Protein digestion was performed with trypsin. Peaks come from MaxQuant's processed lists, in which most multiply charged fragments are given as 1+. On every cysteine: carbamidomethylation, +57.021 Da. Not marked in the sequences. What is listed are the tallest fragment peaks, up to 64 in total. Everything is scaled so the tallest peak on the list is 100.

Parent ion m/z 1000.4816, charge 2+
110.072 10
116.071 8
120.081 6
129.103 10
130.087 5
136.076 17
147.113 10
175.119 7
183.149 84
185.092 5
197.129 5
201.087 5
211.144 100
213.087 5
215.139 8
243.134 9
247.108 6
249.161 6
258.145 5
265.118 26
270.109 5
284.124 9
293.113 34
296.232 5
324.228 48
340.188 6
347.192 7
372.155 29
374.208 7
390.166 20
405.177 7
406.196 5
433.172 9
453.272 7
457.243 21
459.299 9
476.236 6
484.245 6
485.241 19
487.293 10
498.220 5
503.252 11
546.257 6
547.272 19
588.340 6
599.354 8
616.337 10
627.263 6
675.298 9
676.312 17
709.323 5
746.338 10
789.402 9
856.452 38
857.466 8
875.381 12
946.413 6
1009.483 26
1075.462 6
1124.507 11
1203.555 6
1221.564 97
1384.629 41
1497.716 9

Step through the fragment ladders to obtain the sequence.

Converting the precursor at m/z 1000.4816 (2+) to neutral mass gives 1998.949 Da.

y series read C-terminus first; origin at water plus a proton (19.018):
y1 147.113: +128.095 = K
y3 347.192: +200.079 = perhaps A + E (order unknown)
y4 476.236: +129.044 = E
y5 547.272: +71.036 = A
y6 676.312: +129.040 = E
y7 789.402: +113.090 = L/I
y9 1009.483: +220.081 = perhaps G + Y (order unknown)
y10 1124.507: +115.024 = D
y11 1221.564: +97.057 = P
y12 1384.629: +163.065 = Y
y13 1497.716: +113.087 = L/I
From the end of the y ladder to the whole peptide (MH+): 502.24 = a gap, left open

The b ladder begins at 1.007 (a proton) and is read from the N-terminus:
b2 293.113: +292.106 = perhaps E + Y (order unknown)
b3 390.166: +97.053 = P
b4 503.252: +113.086 = L/I
b5 616.337: +113.085 = L/I

That gives (292.106 Da)PLLYPD(220.081 Da)LEAE(200.079 Da)K; these steps do not settle the rest. Any L could be I.

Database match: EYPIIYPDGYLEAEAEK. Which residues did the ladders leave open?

EY weighs 292.106, for the gap of 292.106.
GY weighs 220.085, for the gap of 220.081.
AE weighs 200.080, for the gap of 200.079.
Peptide mass: 1998.946 Da (calculated).

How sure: near certain
Peak annotations:
- 129.103: y1-H2O
- 130.087: y1-NH3
- 136.076: imm Y
- 147.113: y1
- 183.149: int PI-CO
- 185.092: int PD-CO
- 201.087: int EA
- 211.144: int PI
- 213.087: int PD
- 215.139: int LE-CO
- 243.134: int LE
- 258.145: y2-H2O
- 265.118: a2
- 270.109: int PDG
- 293.113: b2
- 324.228: int PII
- 347.192: y3
- 372.155: b3-H2O
- 374.208: int YPI
- 390.166: b3
- 406.196: int YLE
- 433.172: int YPDG
- 476.236: y4
- 485.241: b4-H2O
- 487.293: int YPII
- 503.252: b4
- 546.257: int PDGYL
- 547.272: y5
- 588.340: a5
- 616.337: b5
- 675.298: int PDGYLE
- 676.312: y6
- 789.402: y7
- 1009.483: y9
- 1124.507: y10
- 1203.555: y11-H2O
- 1221.564: y11
- 1384.629: y12
- 1497.716: y13